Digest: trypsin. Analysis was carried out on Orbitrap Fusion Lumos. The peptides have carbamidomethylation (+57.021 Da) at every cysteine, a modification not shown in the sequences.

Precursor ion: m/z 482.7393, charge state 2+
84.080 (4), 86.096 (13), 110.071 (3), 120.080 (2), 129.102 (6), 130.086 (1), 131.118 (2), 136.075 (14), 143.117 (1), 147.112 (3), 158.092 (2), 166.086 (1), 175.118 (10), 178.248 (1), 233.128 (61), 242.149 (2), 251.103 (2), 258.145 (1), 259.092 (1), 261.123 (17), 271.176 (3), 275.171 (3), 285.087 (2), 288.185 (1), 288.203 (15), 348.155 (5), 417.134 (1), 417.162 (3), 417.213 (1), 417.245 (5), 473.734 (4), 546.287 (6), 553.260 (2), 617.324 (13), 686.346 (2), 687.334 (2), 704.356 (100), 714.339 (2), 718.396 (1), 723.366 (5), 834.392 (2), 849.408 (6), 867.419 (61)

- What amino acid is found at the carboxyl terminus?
  The residue is arginine (R).

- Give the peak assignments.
  86.096 -> Imm-L/I | 136.075 -> Imm-Y | 158.092 -> y1-NH3 | 175.118 -> y1 | 233.128 -> a2 | 251.103 -> YS internal | 259.092 -> EE internal | 261.123 -> b2 | 271.176 -> y2-NH3 | 288.203 -> y2 | 348.155 -> b3 | 417.162 -> SAEE internal | 417.245 -> y3 | 473.734 -> precursor-H2O^2 | 546.287 -> y4 | 617.324 -> y5 | 686.346 -> y6-H2O | 687.334 -> y6-NH3 | 704.356 -> y6 | 849.408 -> y7-H2O | 867.419 -> y7

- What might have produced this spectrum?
  PYSAEELR [0.99]